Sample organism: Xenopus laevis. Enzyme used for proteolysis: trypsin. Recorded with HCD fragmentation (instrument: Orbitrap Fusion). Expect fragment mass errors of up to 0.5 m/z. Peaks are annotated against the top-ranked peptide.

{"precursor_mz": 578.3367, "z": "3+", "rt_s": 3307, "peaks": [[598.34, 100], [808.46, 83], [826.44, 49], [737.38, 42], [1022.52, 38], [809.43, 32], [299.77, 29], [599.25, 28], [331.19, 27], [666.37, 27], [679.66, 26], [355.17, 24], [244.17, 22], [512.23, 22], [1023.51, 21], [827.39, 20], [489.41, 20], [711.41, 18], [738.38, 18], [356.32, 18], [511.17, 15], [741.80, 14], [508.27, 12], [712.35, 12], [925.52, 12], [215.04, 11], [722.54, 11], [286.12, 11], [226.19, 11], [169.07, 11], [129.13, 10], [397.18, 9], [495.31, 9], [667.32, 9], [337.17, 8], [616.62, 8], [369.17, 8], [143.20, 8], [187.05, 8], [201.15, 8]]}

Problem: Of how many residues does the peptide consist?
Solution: The peptide is 18 residues long.

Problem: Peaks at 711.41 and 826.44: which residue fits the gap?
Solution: The interval measures 115.03 and matches aspartate (D), residue mass 115.03.

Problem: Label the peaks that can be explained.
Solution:
mz,ion
244.17,y(2) +PK
331.19,y(3) +S
598.34,y(6) +PAV
299.77,y(6)(2+)
711.41,y(7) +L
826.44,y(8) +D
925.52,y(9) +V
143.20,b(3)(2+) +KGV
666.37,b(7)
737.38,b(8) +A
369.17,b(8)(2+)
808.46,b(9) +A
1022.52,b(11) +VD
129.13,y(1)-H2O
226.19,y(2)-H2O
169.07,b(2)-NH3
495.31,b(5)-NH3
512.23,b(5) or b(11)(2+)
599.25,y(6) 13C
667.32,b(7) 13C
738.38,b(8) 13C
809.43,b(9) 13C
827.39,y(8) 13C
1023.51,b(11) 13C

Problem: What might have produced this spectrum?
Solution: KGVNLPGAAVDLPAVSPK - very high

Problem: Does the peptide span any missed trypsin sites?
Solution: 1, on the C-terminal side of K1.

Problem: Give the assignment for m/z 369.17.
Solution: The ion observed at m/z 369.17 is b(8)(2+). It represents the first 8 residues (KGVNLPGA), charge 2+.

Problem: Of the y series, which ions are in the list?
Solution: y2, y3, y6, y7, y8 and y9.